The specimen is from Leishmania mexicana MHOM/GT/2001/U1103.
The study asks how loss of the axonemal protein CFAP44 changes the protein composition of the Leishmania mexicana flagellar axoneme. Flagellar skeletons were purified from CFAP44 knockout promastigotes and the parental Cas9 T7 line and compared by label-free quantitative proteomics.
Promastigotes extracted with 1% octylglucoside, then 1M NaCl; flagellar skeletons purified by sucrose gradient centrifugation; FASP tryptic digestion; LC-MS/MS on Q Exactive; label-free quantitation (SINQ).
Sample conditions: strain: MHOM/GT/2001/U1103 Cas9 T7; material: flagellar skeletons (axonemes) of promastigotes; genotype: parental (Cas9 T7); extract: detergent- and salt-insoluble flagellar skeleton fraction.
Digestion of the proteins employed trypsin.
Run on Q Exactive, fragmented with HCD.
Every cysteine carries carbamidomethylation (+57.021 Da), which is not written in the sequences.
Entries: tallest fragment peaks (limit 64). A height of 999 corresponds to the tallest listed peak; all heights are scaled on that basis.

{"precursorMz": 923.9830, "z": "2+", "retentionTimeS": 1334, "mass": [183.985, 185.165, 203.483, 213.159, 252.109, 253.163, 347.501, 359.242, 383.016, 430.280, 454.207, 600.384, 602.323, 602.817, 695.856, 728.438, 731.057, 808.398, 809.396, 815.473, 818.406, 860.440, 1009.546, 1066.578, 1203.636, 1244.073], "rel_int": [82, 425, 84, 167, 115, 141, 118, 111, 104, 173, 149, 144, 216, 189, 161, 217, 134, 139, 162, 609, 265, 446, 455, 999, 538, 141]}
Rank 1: IVSSAGEHGGHSGAAVAALR (confidence 90%)
Elemental formula: C77H127N27O26
Calculated mass: 1845.9446 Da
Precursor mass error: +3.7 ppm
Intensity explained: 67%
Bonds covered: 9 of 19
Neutral mass: 1845.951 Da
Residues the ladder does not order: I1-V2, S3-E7, G10-H11, G13-A14, A15-V16, A18-R20
Fragment assignments: y3 at 359.242; y4 at 430.280; y6 at 600.384; y8 at 728.438; y9 at 815.473; y11 at 1009.546; y12 at 1066.578; y13 at 1203.636; y13 2+ at 602.323; b2 at 213.159; y18-NH3 2+ at 809.396; a2 at 185.165; internal-HGG at 252.109